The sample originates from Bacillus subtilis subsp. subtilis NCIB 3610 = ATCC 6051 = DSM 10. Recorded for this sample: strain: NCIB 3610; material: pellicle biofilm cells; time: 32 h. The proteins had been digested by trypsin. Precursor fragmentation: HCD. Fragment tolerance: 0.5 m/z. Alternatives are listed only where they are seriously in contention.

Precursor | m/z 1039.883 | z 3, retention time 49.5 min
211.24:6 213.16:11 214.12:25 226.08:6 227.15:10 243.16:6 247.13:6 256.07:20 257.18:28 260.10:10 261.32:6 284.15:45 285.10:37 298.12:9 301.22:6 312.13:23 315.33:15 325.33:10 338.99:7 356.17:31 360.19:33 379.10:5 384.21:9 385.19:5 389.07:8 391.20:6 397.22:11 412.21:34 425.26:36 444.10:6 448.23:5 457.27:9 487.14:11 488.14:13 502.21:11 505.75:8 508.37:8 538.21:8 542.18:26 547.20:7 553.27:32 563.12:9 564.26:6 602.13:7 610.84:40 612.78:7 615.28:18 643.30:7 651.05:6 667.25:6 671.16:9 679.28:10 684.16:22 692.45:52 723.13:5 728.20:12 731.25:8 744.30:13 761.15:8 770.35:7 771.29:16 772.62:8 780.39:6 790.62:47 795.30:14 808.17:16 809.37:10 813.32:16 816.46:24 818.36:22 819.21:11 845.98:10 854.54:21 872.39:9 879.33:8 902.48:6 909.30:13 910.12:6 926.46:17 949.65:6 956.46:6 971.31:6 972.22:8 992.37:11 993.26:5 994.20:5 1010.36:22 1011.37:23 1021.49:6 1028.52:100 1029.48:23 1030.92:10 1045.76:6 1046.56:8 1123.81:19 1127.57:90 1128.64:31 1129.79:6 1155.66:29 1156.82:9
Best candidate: GVGAVYIRPDVPWKPVYPLTTHEYGFR
Certainty: 99%
Close rivals: nothing close
Calculated mass: 3116.6236 Da
Explained intensity: 43%
Backbone bonds with an ion: 19 of 26
From protein: Putative cysteine desulfurase NifS (nifS, P38033)
Protein's organism: Bacillus subtilis
Residues whose order the peaks leave open: G1-G3, A4-V5, I7-R8, P18-L19, G25-R27
Labelled peaks: 214.12 is b(3); 356.17 is a(5); 379.10 is y(3); 384.21 is b(5); 457.27 is b(9)++; 505.75 is y(8)++ or b(10)-H2O++; 542.18 is y(4); 547.20 is b(6); 610.84 is y(10)++; 612.78 is b(12)++; 671.16 is y(5); 692.45 is y(11)++; 790.62 is y(13)++; 816.46 is b(8); 818.36 is b(15)++; 854.54 is y(14)++; 909.30 is y(7); 910.12 is y(7) 13C; 949.65 is b(17)++; 992.37 is y(8)-H2O; 993.26 is y(8)-H2O 13C; 1010.36 is y(8); 1028.52 is b(10); 1029.48 is b(10) 13C; 1127.57 is b(11); 1128.64 is b(11) 13C; 1155.66 is b(21)++